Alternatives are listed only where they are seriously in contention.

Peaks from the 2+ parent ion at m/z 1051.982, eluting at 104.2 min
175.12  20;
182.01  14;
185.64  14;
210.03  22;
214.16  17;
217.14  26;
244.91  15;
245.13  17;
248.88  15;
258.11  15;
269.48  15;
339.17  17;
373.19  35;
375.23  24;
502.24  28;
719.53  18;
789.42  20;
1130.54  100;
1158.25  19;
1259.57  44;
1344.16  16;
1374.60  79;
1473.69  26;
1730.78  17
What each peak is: [(175.12, "y1 +R"), (375.23, "y3 +SI"), (789.42, "y7"), (1130.54, "y10 +PED"), (1259.57, "y11 +E"), (1374.60, "y12 +D"), (1473.69, "y13 +V"), (1730.78, "y15 +EQ"), (245.13, "b2 +ML"), (373.19, "b3 +Q"), (502.24, "b4 +E"), (217.14, "a2")]
Peptide: MLQEQVDEPEDDVAESIR
Reliability: 99%
PTMs: none
Elemental formula: C86H139N23O36S
Organism: Leishmania tarentolae
Precursor neutral mass: 2101.949 Da

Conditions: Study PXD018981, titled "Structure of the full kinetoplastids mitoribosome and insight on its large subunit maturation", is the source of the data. The study covers Leishmania tarentolae and Trypanosoma cruzi cruzi. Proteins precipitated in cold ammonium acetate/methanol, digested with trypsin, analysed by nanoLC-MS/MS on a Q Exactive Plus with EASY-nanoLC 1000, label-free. Proteins were digested with trypsin.